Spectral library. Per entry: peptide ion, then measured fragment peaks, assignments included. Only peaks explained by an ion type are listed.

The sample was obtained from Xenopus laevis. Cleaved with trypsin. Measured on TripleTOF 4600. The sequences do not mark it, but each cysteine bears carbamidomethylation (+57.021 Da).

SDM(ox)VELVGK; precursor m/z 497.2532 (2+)
204.134 -- 100 "y2"
303.199 -- 79 "y3"
416.281 -- 62 "y4"
449.176 -- 59 "b4"
644.407 -- 62 "y6"
673.290 -- 41 "b6-H2O"
906.466 -- 41 "y8"
Assignment confidence: secure, 99%

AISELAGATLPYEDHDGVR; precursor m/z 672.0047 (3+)
212.104 -- 5 "internal GAT-H2O"
217.083 -- 10 "internal SE"
230.115 -- 5 "internal GAT"
330.166 -- 8 "internal ISE"
331.208 -- 20 "y3"
383.195 -- 13 "b4-H2O"
401.211 -- 10 "b4"
446.236 -- 17 "y4"
583.304 -- 24 "y5"
651.317 -- 4 "y11++"
807.412 -- 8 "y15++"
871.938 -- 4 "y16++"
990.429 -- 12 "y8"
1087.487 -- 100 "y9"
1200.578 -- 19 "y10"
1301.633 -- 8 "y11"
1372.637 -- 7 "y12"
1429.673 -- 34 "y13"
1482.731 -- 6 "y14-H2O"
1500.719 -- 26 "y14"
1829.874 -- 16 "y17"
Assignment confidence: secure, 99%

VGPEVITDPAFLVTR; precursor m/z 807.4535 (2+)
276.168 -- 4 "y2"
355.201 -- 9 "a4"
365.184 -- 3 "b4-H2O"
383.195 -- 17 "b4"
464.255 -- 4 "b5-H2O"
482.262 -- 6 "b5"
595.344 -- 5 "b6"
786.464 -- 3 "y7-NH3"
803.484 -- 100 "y7"
918.516 -- 14 "y8"
1019.571 -- 48 "y9"
1132.650 -- 48 "y10"
1231.708 -- 21 "y11"
1360.770 -- 4 "y12"
1457.821 -- 7 "y13"
Assignment confidence: secure, 99%

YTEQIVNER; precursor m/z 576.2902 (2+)
237.124 -- 26 "a2"
247.107 -- 26 "b2-H2O"
265.121 -- 14 "b2"
304.162 -- 11 "y2"
376.156 -- 9 "b3-H2O"
401.182 -- 5 "y3-NH3"
418.205 -- 35 "y3"
444.240 -- 5 "y7++"
505.196 -- 4 "b4-NH3"
517.275 -- 62 "y4"
522.222 -- 9 "b4"
567.283 -- 16 "parent-H2O++"
630.364 -- 63 "y5"
741.403 -- 15 "y6-NH3"
758.420 -- 71 "y6"
869.463 -- 17 "y7-H2O"
870.450 -- 7 "y7-NH3"
887.466 -- 100 "y7"
970.493 -- 9 "y8-H2O"
988.515 -- 34 "y8"
1151.582 -- 25 "parent"
Assignment confidence: secure, 99%

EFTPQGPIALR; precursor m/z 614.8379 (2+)
226.121 -- 24 "internal PQ"
249.121 -- 31 "a2"
259.104 -- 16 "b2-H2O"
288.198 -- 7 "y2"
359.234 -- 11 "y3"
360.162 -- 30 "b3-H2O"
467.776 -- 11 "y9-H2O++"
569.377 -- 28 "y5"
626.403 -- 100 "y6"
737.440 -- 22 "y7-NH3"
754.455 -- 38 "y7"
834.482 -- 17 "y8-NH3"
851.513 -- 100 "y8"
952.566 -- 23 "y9"
Assignment confidence: secure, 99%